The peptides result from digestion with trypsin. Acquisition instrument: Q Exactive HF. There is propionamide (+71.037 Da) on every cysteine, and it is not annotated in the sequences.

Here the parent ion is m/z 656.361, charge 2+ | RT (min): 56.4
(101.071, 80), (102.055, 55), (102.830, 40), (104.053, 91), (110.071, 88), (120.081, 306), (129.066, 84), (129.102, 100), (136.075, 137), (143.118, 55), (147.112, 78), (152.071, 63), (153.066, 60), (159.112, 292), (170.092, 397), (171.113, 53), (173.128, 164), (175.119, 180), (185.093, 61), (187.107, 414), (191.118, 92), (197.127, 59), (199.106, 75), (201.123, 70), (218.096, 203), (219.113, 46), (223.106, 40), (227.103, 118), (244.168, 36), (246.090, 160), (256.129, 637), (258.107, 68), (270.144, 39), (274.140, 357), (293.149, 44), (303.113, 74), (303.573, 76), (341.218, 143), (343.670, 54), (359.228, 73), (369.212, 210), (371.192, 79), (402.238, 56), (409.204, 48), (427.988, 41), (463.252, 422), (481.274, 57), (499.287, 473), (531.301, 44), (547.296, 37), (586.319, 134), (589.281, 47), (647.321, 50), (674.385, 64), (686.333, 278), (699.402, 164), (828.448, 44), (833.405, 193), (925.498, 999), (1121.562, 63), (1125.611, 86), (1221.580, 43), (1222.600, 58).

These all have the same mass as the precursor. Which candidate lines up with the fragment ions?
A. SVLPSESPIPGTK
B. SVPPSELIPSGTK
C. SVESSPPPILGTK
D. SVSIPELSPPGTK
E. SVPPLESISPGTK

Final answer: D, SVSIPELSPPGTK.

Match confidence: very high
Ions assigned: 102.055 imm(E), 129.102 y_1-H2O, 147.112 y_1, 159.112 a_2, 173.128 internal SI-CO, 185.093 internal SP, 187.107 b_2, 199.106 internal PE-CO, 201.123 internal SI, 227.103 internal PE, 256.129 b_3-H2O, 274.140 b_3, 369.212 b_4-H2O, 402.238 y_4, 463.252 y_9^2, 481.274 y_5-H2O, 499.287 y_5, 586.319 y_6, 699.402 y_7, 828.448 y_8, 925.498 y_9, 1125.611 y_11